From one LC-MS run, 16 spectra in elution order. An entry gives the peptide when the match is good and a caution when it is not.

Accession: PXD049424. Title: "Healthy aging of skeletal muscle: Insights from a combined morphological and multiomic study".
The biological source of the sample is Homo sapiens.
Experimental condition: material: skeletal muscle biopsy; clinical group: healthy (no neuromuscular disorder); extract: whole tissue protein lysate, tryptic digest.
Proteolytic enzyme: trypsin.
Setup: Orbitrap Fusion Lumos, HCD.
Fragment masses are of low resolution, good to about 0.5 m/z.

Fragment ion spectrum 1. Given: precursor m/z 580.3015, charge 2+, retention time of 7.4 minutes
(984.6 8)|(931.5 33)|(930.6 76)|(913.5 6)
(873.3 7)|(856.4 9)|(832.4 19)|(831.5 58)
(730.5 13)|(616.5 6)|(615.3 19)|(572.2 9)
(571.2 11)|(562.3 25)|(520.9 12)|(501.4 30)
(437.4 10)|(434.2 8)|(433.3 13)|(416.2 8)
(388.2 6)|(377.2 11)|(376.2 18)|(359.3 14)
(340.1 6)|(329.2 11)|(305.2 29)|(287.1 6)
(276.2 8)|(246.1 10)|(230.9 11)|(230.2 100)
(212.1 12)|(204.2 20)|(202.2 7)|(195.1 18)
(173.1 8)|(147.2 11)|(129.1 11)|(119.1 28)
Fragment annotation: 147.2 [y1] | 246.1 [y2] | 501.4 [y5] | 615.3 [y6] | 730.5 [y7] | 831.5 [y8] | 416.2 [y8²⁺] | 930.6 [y9] | 230.2 [b2] | 329.2 [b3] | 129.1 [y1-H2O] | 913.5 [y9-NH3] | 520.9 [y10-H2O²⁺] | 212.1 [b2-H2O] | 202.2 [a2] | 571.2 [precursor-H2O²⁺] | 832.4 [y8 13C] | 931.5 [y9 13C]
Candidate: TQVTN[Deamidated]NPGTVK
Confidence in the match: 70%
Alternatives: TQVTNN[Deamidated]PGTVK - 30%

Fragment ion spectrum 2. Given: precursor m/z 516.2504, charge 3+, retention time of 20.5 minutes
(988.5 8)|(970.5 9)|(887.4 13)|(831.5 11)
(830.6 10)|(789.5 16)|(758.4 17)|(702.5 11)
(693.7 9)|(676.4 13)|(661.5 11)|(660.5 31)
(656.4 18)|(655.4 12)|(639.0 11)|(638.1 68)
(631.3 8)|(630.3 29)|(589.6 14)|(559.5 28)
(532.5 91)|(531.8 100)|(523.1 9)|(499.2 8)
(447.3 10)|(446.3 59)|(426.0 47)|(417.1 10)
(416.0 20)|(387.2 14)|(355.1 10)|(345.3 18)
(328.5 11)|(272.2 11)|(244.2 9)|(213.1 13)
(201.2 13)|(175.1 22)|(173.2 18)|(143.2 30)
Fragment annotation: 175.1 [y1] | 345.3 [y3] | 173.2 [y3²⁺] | 446.3 [y4] | 559.5 [y5] | 660.5 [y6] | 789.5 [y7] | 638.1 [y11²⁺] | 272.2 [b2] | 387.2 [b3] | 758.4 [b6] | 887.4 [b7] | 988.5 [b8] | 244.2 [a2] | 630.3 [b5 or b11²⁺] | 447.3 [y4 13C] | 661.5 [y6 13C]
Candidate: RN[Deamidated]DQDQETITGLR
Confidence in the match: 65%
Alternatives: R[Deamidated]NDQDQETITGLR - 15%; RNDQ[Deamidated]DQETITGLR - 5%

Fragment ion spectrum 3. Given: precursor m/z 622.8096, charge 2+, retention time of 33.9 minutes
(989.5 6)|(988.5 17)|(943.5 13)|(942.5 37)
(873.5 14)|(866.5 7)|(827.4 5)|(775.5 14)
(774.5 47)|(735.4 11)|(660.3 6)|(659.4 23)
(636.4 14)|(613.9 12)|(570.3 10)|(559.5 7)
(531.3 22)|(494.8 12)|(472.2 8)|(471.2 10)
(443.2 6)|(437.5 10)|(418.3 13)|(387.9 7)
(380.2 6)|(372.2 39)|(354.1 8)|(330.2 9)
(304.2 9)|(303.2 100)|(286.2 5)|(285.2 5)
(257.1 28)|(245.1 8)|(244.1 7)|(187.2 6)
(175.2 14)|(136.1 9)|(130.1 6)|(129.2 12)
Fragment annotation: 175.2 [y1] | 303.2 [y2] | 418.3 [y3] | 531.3 [y4] | 659.4 [y5] | 330.2 [y5²⁺] | 774.5 [y6] | 387.9 [y6²⁺] | 873.5 [y7] | 437.5 [y7²⁺] | 988.5 [y8] | 494.8 [y8²⁺] | 559.5 [y9²⁺] | 257.1 [b2] | 372.2 [b3] | 471.2 [b4] | 827.4 [b7] | 942.5 [b8] | 285.2 [y2-H2O] | 286.2 [y2-NH3] | 354.1 [b3-H2O] | 443.2 [a4] | 613.9 [precursor-H2O²⁺] | 660.3 [y5 13C] | 775.5 [y6 13C] | 943.5 [b8 13C] | 989.5 [y8 13C]
Candidate: [Formyl]-VEDVDKLDQR
Confidence in the match: 85%

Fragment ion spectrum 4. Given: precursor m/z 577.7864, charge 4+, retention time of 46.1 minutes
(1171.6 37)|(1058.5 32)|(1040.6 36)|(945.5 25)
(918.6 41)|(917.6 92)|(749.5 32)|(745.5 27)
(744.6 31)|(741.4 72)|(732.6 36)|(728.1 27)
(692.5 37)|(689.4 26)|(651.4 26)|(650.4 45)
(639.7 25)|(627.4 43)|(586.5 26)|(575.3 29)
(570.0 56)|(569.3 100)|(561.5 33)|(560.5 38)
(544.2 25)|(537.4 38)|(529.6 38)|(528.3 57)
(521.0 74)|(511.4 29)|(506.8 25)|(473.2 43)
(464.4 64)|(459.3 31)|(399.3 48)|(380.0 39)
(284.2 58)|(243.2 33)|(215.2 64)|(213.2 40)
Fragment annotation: 399.3 [y3] | 528.3 [y4] | 627.4 [y5] | 741.4 [y6] | 1040.6 [y9] | 521.0 [y9²⁺] | 569.3 [y10²⁺] | 380.0 [y10³⁺] | 689.4 [y17³⁺] | 544.2 [b4] | 945.5 [b7] | 473.2 [b7²⁺] | 1058.5 [b8] | 1171.6 [b9] | 586.5 [b9²⁺] | 692.5 [b11²⁺] | 728.1 [b12²⁺] | 511.4 [y4-NH3]
Candidate: [Formyl]-QSYHHYTLLPDALNVEHSR
Confidence in the match: 80%

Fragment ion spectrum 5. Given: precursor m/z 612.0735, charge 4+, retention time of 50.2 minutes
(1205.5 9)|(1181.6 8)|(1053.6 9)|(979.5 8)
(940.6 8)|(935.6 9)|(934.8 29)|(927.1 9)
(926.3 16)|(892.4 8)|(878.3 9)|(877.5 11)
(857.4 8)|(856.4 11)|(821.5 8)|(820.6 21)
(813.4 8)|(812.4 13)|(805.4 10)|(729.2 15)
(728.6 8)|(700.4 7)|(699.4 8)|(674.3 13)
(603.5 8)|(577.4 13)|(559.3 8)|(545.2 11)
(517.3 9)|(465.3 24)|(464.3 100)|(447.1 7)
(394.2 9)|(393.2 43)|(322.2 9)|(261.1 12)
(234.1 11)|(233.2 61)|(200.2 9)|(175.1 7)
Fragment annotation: 175.1 [y1] | 322.2 [y2] | 393.2 [y3] | 464.3 [y4] | 577.4 [y5] | 805.4 [y7] | 545.2 [y14³⁺] | 200.2 [b2] | 699.4 [b6] | 940.6 [b8] | 1053.6 [b9] | 1181.6 [b10] | 820.6 [b14²⁺] | 877.5 [b15²⁺] | 934.8 [b16²⁺] | 674.3 [y6-NH3] | 394.2 [y3 13C] | 465.3 [y4 13C]
Candidate: AKLQEEIQLKEEAENNLAAFR as its M+1 isotope
Confidence in the match: 65%
Alternatives: AKLQEEIQLKEEAENN[Deamidated]LAAFR - 20%; AKLQEEIQLKEEAEN[Deamidated]NLAAFR - 5%

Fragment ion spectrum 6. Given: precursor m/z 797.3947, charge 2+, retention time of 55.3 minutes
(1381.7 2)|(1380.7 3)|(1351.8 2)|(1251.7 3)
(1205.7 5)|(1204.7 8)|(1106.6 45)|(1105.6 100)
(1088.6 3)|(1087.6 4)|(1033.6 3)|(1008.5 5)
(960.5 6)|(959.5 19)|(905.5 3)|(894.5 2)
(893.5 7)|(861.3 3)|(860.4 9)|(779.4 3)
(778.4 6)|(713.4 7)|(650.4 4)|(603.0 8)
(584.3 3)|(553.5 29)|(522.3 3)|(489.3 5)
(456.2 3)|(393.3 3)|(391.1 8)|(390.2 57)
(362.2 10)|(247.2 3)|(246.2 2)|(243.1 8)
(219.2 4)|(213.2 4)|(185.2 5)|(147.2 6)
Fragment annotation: 147.2 [y1] | 246.2 [y2] | 393.3 [y3] | 522.3 [y4] | 650.4 [y5] | 778.4 [y6] | 893.5 [y7] | 1008.5 [y8] | 1105.6 [y9] | 553.5 [y9²⁺] | 1204.7 [y10] | 603.0 [y10²⁺] | 1351.8 [y11] | 243.1 [b2] | 390.2 [b3] | 489.3 [b4] | 1087.6 [y9-H2O] | 362.2 [a3] | 391.1 [b3 13C] | 779.4 [y6 13C] | 894.5 [y7 13C] | 1106.6 [y9 13C] | 1205.7 [y10 13C]
Candidate: [Formyl]-DVFVPDDKQEFVK
Confidence in the match: 85%

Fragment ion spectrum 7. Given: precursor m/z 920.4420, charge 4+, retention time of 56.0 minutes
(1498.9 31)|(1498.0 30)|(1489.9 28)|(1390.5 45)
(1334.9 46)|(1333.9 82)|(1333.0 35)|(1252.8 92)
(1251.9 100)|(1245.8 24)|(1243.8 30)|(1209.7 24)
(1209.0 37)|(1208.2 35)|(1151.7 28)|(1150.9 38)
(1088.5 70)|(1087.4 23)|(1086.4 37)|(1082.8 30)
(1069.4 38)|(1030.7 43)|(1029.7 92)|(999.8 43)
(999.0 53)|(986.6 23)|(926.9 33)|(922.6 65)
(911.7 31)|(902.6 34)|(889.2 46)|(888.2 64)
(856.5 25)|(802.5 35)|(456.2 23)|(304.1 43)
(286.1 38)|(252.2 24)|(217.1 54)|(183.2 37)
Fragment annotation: 1029.7 [y18²⁺] | 1086.4 [y19²⁺] | 1150.9 [y20²⁺] | 1208.2 [y21²⁺] | 1251.9 [y22²⁺] | 1333.0 [y23²⁺] | 926.9 [y24³⁺] | 1498.0 [y26²⁺] | 999.0 [y26³⁺] | 217.1 [b2] | 304.1 [b3] | 456.2 [b5-H2O] | 1245.8 [b12-H2O] | 286.1 [b3-H2O or b6²⁺]
Candidate: SESLGPISELYSDELSEPEHEAARPVYPPHEGR as its M+1 isotope
Confidence in the match: 35%

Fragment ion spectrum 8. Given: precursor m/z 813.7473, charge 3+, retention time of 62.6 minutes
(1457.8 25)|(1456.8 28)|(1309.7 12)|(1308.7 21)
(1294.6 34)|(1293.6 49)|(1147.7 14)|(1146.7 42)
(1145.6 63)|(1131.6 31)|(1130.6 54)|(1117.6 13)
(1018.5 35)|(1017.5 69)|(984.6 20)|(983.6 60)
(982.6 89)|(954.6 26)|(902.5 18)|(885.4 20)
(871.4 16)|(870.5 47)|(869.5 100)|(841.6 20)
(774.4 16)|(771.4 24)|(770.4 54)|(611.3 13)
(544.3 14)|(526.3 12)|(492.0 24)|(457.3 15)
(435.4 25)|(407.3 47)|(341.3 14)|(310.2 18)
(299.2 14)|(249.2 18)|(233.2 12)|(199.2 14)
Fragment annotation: 310.2 [y2] | 407.3 [y3] | 544.3 [y4] | 774.4 [y6] | 902.5 [y7] | 1017.5 [y8] | 1130.6 [y9] | 1293.6 [y10] | 1456.8 [y11] | 770.4 [b7] | 869.5 [b8] | 435.4 [b8²⁺] | 982.6 [b9] | 492.0 [b9²⁺] | 1145.6 [b10] | 1308.7 [b11] | 526.3 [y4-H2O] | 885.4 [y7-NH3] | 341.3 [b6-H2O²⁺] | 841.6 [a8] | 1117.6 [a10] | 954.6 [a9 or y16-H2O²⁺] | 771.4 [b7 13C] | 983.6 [b9 13C] | 1018.5 [y8 13C] | 1131.6 [y9 13C] | 1294.6 [y10 13C] | 1309.7 [b11 13C] | 1457.8 [y11 13C]
Candidate: RVQEVSAVLYYLDQTEHPYK as its M+1 isotope
Confidence in the match: 90%

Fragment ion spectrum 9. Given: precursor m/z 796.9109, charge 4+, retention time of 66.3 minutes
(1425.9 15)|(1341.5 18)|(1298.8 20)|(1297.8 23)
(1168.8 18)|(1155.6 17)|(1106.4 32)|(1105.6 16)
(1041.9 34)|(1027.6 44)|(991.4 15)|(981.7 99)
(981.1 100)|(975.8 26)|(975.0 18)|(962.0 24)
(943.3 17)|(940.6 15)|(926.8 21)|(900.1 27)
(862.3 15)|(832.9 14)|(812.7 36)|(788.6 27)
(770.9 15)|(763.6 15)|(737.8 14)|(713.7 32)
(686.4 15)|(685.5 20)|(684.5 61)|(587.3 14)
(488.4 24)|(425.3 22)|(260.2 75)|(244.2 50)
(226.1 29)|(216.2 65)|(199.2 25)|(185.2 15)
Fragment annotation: 260.2 [y2] | 488.4 [y4] | 587.3 [y5] | 684.5 [y6] | 812.7 [y7] | 1298.8 [y11] | 763.6 [y13²⁺] | 862.3 [y15²⁺] | 991.4 [y17²⁺] | 1041.9 [y18²⁺] | 1106.4 [y19²⁺] | 737.8 [y19³⁺] | 1155.6 [y20²⁺] | 770.9 [y20³⁺] | 832.9 [y21³⁺] | 244.2 [b2] | 900.1 [b24³⁺] | 226.1 [b2-H2O] | 216.2 [a2] | 685.5 [y6 13C]
Candidate: NEGGESDWVKTEEVVVKEDLQ[Deamidated]KPVLDLK
Confidence in the match: 15%
Alternatives: NEGGESDWVKTEEVVVKEDLQKPVLDLK as its M+1 isotope - 15%

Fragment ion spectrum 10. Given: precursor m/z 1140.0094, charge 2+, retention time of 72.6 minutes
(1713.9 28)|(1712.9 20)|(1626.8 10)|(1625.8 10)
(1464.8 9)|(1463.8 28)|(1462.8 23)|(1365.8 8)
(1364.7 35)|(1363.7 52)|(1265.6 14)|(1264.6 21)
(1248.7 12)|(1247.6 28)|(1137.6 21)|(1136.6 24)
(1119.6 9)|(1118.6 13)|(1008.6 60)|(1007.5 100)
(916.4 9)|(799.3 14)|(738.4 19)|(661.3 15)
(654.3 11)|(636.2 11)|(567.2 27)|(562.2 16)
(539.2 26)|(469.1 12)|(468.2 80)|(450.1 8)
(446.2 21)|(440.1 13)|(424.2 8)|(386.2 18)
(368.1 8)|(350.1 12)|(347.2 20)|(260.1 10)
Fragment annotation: 347.2 [y3] | 446.2 [y4] | 738.4 [y6] | 1007.5 [y9] | 1136.6 [y10] | 1264.6 [y11] | 1363.7 [y12] | 1462.8 [y13] | 1625.8 [y14] | 1712.9 [y15] | 468.2 [b5] | 567.2 [b6] | 654.3 [b7] | 916.4 [b9] | 1118.6 [y10-H2O] | 1247.6 [y11-NH3] | 450.1 [b5-H2O] | 636.2 [b7-H2O] | 799.3 [b8-H2O] | 440.1 [a5] | 539.2 [a6] | 260.1 [b3 or y2] | 469.1 [b5 13C] | 1008.6 [y9 13C] | 1119.6 [y10-H2O 13C] | 1137.6 [y10 13C] | 1248.7 [y11-NH3 13C] | 1265.6 [y11 13C] | 1364.7 [y12 13C] | 1626.8 [y14 13C]
Candidate: DGSC[Trioxidation]GVSYVVQEPGDYEVSIK
Confidence in the match: 85%

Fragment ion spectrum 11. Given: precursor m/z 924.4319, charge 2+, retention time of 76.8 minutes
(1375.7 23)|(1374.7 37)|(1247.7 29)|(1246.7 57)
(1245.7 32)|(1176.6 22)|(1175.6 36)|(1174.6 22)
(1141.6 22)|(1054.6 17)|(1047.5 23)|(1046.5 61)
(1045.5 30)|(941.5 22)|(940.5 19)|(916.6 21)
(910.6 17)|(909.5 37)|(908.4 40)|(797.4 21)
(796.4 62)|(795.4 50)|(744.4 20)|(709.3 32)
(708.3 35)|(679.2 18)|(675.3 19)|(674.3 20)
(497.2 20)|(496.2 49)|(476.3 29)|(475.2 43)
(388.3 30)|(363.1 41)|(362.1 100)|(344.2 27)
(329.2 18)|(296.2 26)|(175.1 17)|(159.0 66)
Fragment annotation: 175.1 [y1] | 496.2 [y4] | 708.3 [y6] | 795.4 [y7] | 908.4 [y8] | 1045.5 [y9] | 1174.6 [y10] | 1245.7 [y11] | 362.1 [b2] | 475.2 [b3] | 674.3 [b5] | 940.5 [b7] | 344.2 [b2-H2O] | 159.0 [imm W] | 497.2 [y4 13C]
Candidate: [Formyl]-FWLQAEHLSPDASYR
Confidence in the match: 80%

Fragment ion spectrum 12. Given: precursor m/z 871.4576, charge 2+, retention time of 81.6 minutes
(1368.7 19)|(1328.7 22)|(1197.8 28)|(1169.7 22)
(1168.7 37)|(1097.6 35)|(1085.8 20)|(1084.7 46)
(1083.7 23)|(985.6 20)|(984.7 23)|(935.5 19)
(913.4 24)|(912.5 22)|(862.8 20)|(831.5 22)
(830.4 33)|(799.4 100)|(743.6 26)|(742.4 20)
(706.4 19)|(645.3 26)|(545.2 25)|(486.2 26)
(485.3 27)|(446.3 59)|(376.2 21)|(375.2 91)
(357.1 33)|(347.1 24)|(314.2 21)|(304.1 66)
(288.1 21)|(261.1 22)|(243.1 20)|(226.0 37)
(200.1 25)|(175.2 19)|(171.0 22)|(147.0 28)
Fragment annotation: 147.0 [y1] | 742.4 [y6] | 799.4 [y7] | 912.5 [y8] | 1097.6 [y10] | 1168.7 [y11] | 304.1 [b2] | 375.2 [b3] | 446.3 [b4] | 830.4 [b8] | 200.1 [y2-H2O] | 357.1 [b3-H2O] | 347.1 [a3] | 1368.7 [a13] | 645.3 [b6 or y5] | 862.8 [precursor-H2O²⁺] | 376.2 [b3 13C] | 831.5 [b8 13C] | 1169.7 [y11 13C]
Candidate: [Formyl]-QFAAQANAIGPWIQAK
Confidence in the match: 90%

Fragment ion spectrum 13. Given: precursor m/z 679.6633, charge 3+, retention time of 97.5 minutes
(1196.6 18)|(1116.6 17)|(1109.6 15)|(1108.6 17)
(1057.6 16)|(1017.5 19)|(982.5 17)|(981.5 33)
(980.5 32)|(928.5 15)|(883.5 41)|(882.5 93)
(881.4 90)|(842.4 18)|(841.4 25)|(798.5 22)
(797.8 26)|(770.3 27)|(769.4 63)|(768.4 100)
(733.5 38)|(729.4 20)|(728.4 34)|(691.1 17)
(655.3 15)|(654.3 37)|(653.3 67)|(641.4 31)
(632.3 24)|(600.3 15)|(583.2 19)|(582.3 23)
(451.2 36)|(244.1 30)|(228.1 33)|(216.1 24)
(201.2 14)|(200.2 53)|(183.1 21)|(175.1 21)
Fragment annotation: 175.1 [y1] | 451.2 [y3] | 582.3 [y4] | 653.3 [y5] | 768.4 [y6] | 881.4 [y7] | 980.5 [y8] | 1108.6 [y9] | 228.1 [b2] | 600.3 [b5] | 841.4 [b7] | 928.5 [b8] | 200.2 [a2] | 654.3 [y5 13C] | 769.4 [y6 13C]
Candidate: NLDQEQLSQVLDAMFER as its M+1 isotope
Confidence in the match: 80%
Alternatives: NLDQEQLSQ[Deamidated]VLDAMFER - 10%

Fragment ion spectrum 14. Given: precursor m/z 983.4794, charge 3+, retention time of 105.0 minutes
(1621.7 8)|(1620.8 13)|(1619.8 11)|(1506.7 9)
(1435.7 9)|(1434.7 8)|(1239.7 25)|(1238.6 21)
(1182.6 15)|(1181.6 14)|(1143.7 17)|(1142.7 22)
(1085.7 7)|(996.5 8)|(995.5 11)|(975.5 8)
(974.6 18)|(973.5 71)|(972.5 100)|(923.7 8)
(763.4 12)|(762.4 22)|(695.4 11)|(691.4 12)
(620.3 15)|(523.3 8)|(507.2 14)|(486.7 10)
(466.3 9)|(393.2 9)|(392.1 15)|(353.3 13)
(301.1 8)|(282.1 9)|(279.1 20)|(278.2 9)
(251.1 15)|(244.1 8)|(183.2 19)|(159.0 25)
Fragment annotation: 278.2 [y2] | 393.2 [y3] | 507.2 [y4] | 620.3 [y5] | 691.4 [y6] | 762.4 [y7] | 972.5 [y9] | 1085.7 [y10] | 1142.7 [y11] | 279.1 [b2] | 392.1 [b3] | 523.3 [b4] | 995.5 [b8] | 1181.6 [b9] | 1238.6 [b10] | 1434.7 [b12] | 1619.8 [b14] | 251.1 [a2] | 159.0 [imm W] | 763.4 [y7 13C] | 973.5 [y9 13C] | 996.5 [b8 13C] | 1143.7 [y11 13C] | 1435.7 [b12 13C] | 1620.8 [b14 13C]
Candidate: DYLMSTHFWGPVANWGLPIAAINDMK as its M+1 isotope
Confidence in the match: 65%
Alternatives: DYLMSTHFWGPVAN[Deamidated]WGLPIAAINDMK - 20%

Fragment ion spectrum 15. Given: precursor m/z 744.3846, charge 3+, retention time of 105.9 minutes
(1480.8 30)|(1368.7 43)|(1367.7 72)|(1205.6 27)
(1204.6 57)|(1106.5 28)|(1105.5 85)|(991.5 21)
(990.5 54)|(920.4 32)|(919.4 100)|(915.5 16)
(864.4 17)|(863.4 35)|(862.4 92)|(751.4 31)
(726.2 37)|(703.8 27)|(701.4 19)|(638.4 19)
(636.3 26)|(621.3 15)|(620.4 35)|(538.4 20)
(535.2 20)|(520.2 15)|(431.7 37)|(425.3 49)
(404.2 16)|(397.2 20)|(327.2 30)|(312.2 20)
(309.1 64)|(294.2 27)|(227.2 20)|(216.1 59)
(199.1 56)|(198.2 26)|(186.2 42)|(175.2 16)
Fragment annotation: 175.2 [y1] | 404.2 [y3] | 535.2 [y4] | 636.3 [y5] | 862.4 [y7] | 431.7 [y7²⁺] | 919.4 [y8] | 990.5 [y9] | 1105.5 [y10] | 1204.6 [y11] | 1367.7 [y12] | 1480.8 [y13] | 199.1 [b2] | 327.2 [b3] | 638.4 [b6] | 751.4 [b7] | 309.1 [b3-H2O] | 620.4 [b6-H2O] | 863.4 [y7 13C] | 920.4 [y8 13C] | 991.5 [y9 13C] | 1106.5 [y10 13C] | 1205.6 [y11 13C] | 1368.7 [y12 13C]
Candidate: [Formyl]-IGQPTLLLYVDAGPETMTQR
Confidence in the match: 50%

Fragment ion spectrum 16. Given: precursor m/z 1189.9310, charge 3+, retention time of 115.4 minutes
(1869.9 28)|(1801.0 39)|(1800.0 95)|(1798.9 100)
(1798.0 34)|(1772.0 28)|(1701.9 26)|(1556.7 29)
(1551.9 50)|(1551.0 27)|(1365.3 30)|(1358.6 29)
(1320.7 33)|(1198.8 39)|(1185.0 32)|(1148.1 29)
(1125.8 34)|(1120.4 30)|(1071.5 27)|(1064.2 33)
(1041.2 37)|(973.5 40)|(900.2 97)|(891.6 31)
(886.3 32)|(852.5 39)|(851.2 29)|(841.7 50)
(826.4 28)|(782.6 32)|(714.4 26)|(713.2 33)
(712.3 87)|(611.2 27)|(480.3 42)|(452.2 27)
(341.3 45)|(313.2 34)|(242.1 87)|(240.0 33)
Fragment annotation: 480.3 [y4] | 611.2 [y5] | 1071.5 [y9] | 851.2 [y15²⁺] | 1798.0 [y16] | 1120.4 [y20²⁺] | 242.1 [b2] | 341.3 [b3] | 886.3 [b15²⁺] | 452.2 [b4-NH3] | 313.2 [a3] | 712.3 [y6 or b6] | 1198.8 [b21²⁺ or b10]
Candidate: [Formyl]-VNVKNEEIDEMIKEAPGPINFTVFLTMFGEK
Confidence in the match: 40%